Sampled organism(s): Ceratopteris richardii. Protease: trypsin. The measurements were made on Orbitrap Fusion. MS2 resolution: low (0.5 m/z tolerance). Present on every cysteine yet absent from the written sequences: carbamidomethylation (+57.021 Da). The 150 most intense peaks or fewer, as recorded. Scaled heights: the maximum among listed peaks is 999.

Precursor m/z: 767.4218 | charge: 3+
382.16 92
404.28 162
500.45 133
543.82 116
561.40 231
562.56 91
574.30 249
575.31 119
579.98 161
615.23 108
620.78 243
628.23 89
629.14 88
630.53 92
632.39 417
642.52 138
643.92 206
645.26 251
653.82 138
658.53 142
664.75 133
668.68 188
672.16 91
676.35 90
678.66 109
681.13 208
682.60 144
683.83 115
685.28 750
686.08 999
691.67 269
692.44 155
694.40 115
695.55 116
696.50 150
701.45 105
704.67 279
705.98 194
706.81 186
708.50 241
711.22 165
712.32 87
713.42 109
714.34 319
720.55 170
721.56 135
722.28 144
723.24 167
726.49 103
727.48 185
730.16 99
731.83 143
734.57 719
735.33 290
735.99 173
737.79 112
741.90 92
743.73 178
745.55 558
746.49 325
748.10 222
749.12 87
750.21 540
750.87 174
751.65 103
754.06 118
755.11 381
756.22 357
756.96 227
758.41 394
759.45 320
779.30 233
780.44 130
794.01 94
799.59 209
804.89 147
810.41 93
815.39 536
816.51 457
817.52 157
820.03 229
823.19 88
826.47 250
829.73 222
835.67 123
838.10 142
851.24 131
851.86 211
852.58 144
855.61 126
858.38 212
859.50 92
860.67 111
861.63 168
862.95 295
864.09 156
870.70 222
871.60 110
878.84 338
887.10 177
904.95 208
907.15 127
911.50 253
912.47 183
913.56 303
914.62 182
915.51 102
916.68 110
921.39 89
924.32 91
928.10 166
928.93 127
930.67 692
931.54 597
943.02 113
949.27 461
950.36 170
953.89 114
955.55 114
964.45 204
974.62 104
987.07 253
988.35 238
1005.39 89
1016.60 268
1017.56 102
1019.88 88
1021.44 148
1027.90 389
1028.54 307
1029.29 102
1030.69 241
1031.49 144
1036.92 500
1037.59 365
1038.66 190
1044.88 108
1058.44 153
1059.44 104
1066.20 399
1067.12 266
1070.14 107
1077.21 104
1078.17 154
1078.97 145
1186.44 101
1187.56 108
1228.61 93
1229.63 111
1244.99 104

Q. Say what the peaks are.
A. y(4) (404.28); y(6) +VA (574.30); y(7) +A (645.26); y(8) +L (758.41); y(9) +G (815.39); y(15) 2+ (695.55); y(22) 2+ (1036.92); b(6) (628.23); b(7) +V (727.48); b(9) +AI (911.50); b(10) +F (1058.44); b(12) +GL (1228.61); b(19) 2+ (913.56); b(20) 2+ +A (949.27); b(15)-H2O 2+ (734.57); y(6) isotope (575.31); b(9) isotope (912.47); b(10) isotope (1059.44)

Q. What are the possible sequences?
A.
1) VEPNSTVAIFGLGTVGLAVAEGAK	very high, 99%